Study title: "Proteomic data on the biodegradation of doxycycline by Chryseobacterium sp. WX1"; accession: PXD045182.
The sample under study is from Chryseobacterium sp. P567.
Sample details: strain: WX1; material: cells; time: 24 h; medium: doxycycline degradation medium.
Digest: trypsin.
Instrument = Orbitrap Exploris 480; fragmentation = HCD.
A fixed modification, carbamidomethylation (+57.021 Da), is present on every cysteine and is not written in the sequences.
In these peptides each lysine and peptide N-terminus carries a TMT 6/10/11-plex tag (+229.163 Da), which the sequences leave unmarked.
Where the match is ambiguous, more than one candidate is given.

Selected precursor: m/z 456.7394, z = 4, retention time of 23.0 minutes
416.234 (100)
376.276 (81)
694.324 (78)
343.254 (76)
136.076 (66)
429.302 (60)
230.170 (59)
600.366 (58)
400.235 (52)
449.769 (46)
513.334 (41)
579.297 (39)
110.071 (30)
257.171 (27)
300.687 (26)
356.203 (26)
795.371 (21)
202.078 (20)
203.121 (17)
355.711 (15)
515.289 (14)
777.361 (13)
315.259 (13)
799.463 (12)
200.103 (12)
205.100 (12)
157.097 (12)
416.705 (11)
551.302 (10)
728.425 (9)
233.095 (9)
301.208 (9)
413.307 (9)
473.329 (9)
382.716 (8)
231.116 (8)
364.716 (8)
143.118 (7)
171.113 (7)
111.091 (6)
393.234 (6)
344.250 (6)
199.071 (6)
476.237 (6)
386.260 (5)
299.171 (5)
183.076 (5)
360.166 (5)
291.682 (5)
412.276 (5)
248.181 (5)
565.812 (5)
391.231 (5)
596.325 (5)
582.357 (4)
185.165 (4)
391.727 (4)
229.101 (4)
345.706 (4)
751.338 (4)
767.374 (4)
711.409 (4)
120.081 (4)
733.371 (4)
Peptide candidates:
1) ADYDTMVAQSHK | almost certain, 99%
Modified residues: only the fixed ones
Calculated mass: 1822.9289 Da
Precursor error: -0.2 ppm
Observed mass: 1822.928 Da
Stretches of unproven order: none
Peak labels:
416.234 (100) b2
376.276 (81) y1
694.324 (78) b4
343.254 (76) ?
136.076 (66) immonium Y
429.302 (60) ?
230.170 (59) whole tag
600.366 (58) y3
400.235 (52) y5 2+
449.769 (46) y6 2+
513.334 (41) y2
579.297 (39) b3
110.071 (30) immonium H
257.171 (27) y2 2+
300.687 (26) y3 2+
356.203 (26) y4-NH3 2+
795.371 (21) b5
202.078 (20) ?
203.121 (17) int. MV-CO
355.711 (15) y4-H2O 2+
515.289 (14) y7 2+
777.361 (13) b5-H2O
315.259 (13) ?
799.463 (12) y5
200.103 (12) int. AQ
205.100 (12) int. TM-CO
157.097 (12) ?
416.705 (11) ?
551.302 (10) a3
728.425 (9) y4
233.095 (9) int. TM
301.208 (9) b1
413.307 (9) ?
473.329 (9) ?
382.716 (8) ?
231.116 (8) int. MV
364.716 (8) y4 2+
143.118 (7) int. VA-CO
171.113 (7) int. VA
111.091 (6) ?
393.234 (6) ?
344.250 (6) ?
199.071 (6) ?
476.237 (6) ?
386.260 (5) ?
299.171 (5) int. VAQ
183.076 (5) ?
360.166 (5) ?
291.682 (5) y3-H2O 2+
412.276 (5) ?
248.181 (5) ?
565.812 (5) y8 2+
391.231 (5) y5-H2O 2+
596.325 (5) ?
582.357 (4) y3-H2O
185.165 (4) ?
391.727 (4) ?
229.101 (4) ?
345.706 (4) ?
751.338 (4) ?
767.374 (4) a5
711.409 (4) ?
120.081 (4) ?
733.371 (4) ?